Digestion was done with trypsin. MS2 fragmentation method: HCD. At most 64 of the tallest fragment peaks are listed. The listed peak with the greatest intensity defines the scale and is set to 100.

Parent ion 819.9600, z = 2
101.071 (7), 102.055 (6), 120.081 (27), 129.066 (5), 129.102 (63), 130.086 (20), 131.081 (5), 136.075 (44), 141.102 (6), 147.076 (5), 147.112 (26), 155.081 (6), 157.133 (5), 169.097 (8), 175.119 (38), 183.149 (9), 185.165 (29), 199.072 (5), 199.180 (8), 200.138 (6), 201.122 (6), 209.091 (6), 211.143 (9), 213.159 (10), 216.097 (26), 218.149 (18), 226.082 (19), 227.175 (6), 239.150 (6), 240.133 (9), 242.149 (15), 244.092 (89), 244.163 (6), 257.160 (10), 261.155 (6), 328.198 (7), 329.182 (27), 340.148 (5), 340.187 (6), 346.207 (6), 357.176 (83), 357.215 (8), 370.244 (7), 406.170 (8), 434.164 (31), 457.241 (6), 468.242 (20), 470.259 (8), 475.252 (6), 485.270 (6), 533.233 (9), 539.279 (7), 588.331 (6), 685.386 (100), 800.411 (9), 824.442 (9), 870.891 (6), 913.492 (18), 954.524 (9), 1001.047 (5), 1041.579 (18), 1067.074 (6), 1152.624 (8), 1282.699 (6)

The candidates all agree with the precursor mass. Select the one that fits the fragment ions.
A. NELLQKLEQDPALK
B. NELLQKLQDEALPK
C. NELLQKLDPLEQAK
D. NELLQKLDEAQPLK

C, i.e. NELLQKLDPLEQAK. Totals of matched b and y ions: 7 for A, 8 for B, 13 for C and 9 for D.

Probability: 99%
Fragment annotation:
y6	685.386
b2	244.092
b3	357.176
y1-H2O	129.102
a3	329.182
y1	147.112
a2	216.097
y1-NH3	130.086
PLEQ internal	468.242
b2-H2O	226.082
y9	1041.579
y2	218.149
y8	913.492
LQ internal	242.149
QK internal	257.160
PL internal	211.143
PL-CO internal	183.149
y7	800.411
b8	954.524
KLD internal	357.215
b4	470.259
LL-CO internal	199.180
y10-NH3	1152.624
imm. Q	101.071
y3-H2O	328.198
LQK internal	370.244
PLEQA internal	539.279
PLE internal	340.187
y4-H2O	457.241
imm. E	102.055
y2-NH3	201.122
y2-H2O	200.138
QKLD internal	485.270
y4	475.252
LL internal	227.175
y5	588.331
y3	346.207
b3-NH3	340.148